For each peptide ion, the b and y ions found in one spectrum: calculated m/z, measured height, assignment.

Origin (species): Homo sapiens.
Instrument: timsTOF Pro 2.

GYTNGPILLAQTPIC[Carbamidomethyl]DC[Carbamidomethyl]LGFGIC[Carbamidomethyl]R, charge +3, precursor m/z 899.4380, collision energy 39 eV
• mz:493.204 int:30 (b5)
• mz:505.255 int:47 (y4)
• mz:549.247 int:100 (y9++)
• mz:652.324 int:36 (y5)
• mz:703.341 int:36 (b7)
• mz:709.345 int:59 (y6)
• mz:734.331 int:71 (y12++)
• mz:784.855 int:86 (y13++)
• mz:816.425 int:50 (b8)
• mz:822.429 int:84 (y7)
• mz:848.884 int:99 (y14++)
• mz:884.402 int:70 (y15++)
• mz:929.509 int:26 (b9)
• mz:982.460 int:36 (y8)
• mz:1097.487 int:29 (y9)
• mz:1370.601 int:26 (y11)

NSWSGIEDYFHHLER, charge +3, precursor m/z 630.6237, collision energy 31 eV
• mz:202.082 int:24 (b2)
• mz:346.185 int:17 (y5++)
• mz:388.162 int:25 (b3)
• mz:417.246 int:13 (y3)
• mz:475.194 int:21 (b4)
• mz:501.251 int:31 (y7++)
• mz:554.305 int:18 (y4)
• mz:558.765 int:21 (y8++)
• mz:623.286 int:19 (y9++)
• mz:691.363 int:28 (y5)
• mz:708.339 int:16 (y11++)
• mz:751.855 int:100 (y12++)
• mz:838.432 int:18 (y6)
• mz:844.894 int:25 (y13++)
• mz:888.410 int:17 (y14++)
• mz:1001.495 int:17 (y7)
• mz:1116.522 int:24 (y8)
• mz:1245.565 int:4 (y9)

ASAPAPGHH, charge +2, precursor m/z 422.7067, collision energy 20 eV
• mz:230.114 int:52 (b3)
• mz:350.157 int:51 (y3)
• mz:447.210 int:56 (y4)
• mz:518.247 int:69 (y5)
• mz:552.278 int:46 (b7)
• mz:615.300 int:100 (y6)
• mz:686.337 int:37 (y7)

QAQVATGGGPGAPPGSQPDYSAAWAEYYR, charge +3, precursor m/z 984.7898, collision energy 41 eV
• mz:427.230 int:19 (b4)
• mz:498.267 int:61 (b5)
• mz:599.315 int:22 (b6)
• mz:630.288 int:32 (y4)
• mz:656.336 int:91 (b7)
• mz:701.325 int:37 (y5)
• mz:713.358 int:37 (b8)
• mz:746.331 int:89 (y12++)
• mz:770.379 int:72 (b9)
• mz:887.405 int:45 (y6)
• mz:958.442 int:39 (y7)
• mz:979.439 int:66 (y17++)
• mz:995.490 int:54 (b12)
• mz:1029.479 int:49 (y8)
• mz:1091.995 int:100 (y20++)
• mz:1092.543 int:30 (b13)
• mz:1116.511 int:59 (y9)
• mz:1377.133 int:62 (y27++)
• mz:1461.708 int:10 (b17)
• mz:1491.654 int:28 (y12)

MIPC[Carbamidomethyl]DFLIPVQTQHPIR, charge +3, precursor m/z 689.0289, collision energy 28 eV
• mz:245.132 int:50 (b2)
• mz:385.256 int:37 (y3)
• mz:489.778 int:41 (y8++)
• mz:522.315 int:27 (y4)
• mz:538.304 int:52 (y9++)
• mz:594.846 int:40 (y10++)
• mz:651.388 int:32 (y11++)
• mz:724.922 int:38 (y12++)
• mz:751.421 int:2 (y6)
• mz:862.451 int:43 (y14++)
• mz:877.395 int:28 (b7)
• mz:879.480 int:35 (y7)
• mz:910.977 int:100 (y15++)
• mz:978.548 int:27 (y8)
• mz:990.479 int:24 (b8)
• mz:1075.601 int:33 (y9)

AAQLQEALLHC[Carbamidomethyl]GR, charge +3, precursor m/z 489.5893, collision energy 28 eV
• mz:392.171 int:88 (y3)
• mz:478.243 int:100 (y8++)
• mz:512.283 int:92 (b5)
• mz:529.230 int:86 (y4)
• mz:642.314 int:45 (y5)
• mz:755.398 int:46 (y6)
• mz:955.478 int:81 (y8)
• mz:1083.536 int:17 (y9)

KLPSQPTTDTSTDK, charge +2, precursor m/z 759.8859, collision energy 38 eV
• mz:551.267 int:100 (y5)
• mz:554.330 int:53 (b5)
• mz:666.294 int:70 (y6)
• mz:767.342 int:67 (y7)
• mz:965.442 int:45 (y9)
• mz:968.505 int:55 (b9)
• mz:1277.586 int:43 (y12)

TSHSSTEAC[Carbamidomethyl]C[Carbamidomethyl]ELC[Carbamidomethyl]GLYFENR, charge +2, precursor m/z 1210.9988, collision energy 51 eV
• mz:728.336 int:94 (y5)
• mz:730.300 int:83 (b7)
• mz:898.442 int:55 (y7)
• mz:1171.556 int:100 (y9)
• mz:1363.525 int:37 (b12)

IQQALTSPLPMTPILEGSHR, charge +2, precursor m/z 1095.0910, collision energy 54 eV
• mz:370.208 int:100 (b3)
• mz:441.246 int:53 (b4)
• mz:456.231 int:76 (y4)
• mz:554.330 int:25 (b5)
• mz:698.358 int:70 (y6)
• mz:811.442 int:69 (y7)
• mz:908.495 int:56 (y8)
• mz:1237.636 int:45 (y11)

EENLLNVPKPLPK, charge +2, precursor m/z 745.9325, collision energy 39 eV
• mz:373.135 int:99 (b3)
• mz:454.302 int:96 (y4)
• mz:486.219 int:76 (b4)
• mz:582.397 int:100 (y5)
• mz:599.304 int:56 (b5)
• mz:679.450 int:81 (y6)
• mz:892.561 int:28 (y8)
• mz:1005.646 int:93 (y9)
• mz:1232.772 int:62 (y11)

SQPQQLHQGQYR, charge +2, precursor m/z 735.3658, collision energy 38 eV
• mz:569.268 int:62 (b5)
• mz:651.321 int:54 (y5)
• mz:682.352 int:64 (b6)
• mz:788.380 int:19 (y6)
• mz:819.411 int:70 (b7)
• mz:901.464 int:100 (y7)
• mz:1029.522 int:30 (y8)
• mz:1157.581 int:60 (y9)
• mz:1254.634 int:38 (y10)
• mz:1295.613 int:11 (b11)

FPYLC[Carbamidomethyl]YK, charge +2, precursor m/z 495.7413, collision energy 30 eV
• mz:310.176 int:100 (y2)
• mz:470.207 int:47 (y3)
• mz:583.291 int:37 (y4)
• mz:746.354 int:47 (y5)
• mz:843.407 int:59 (y6)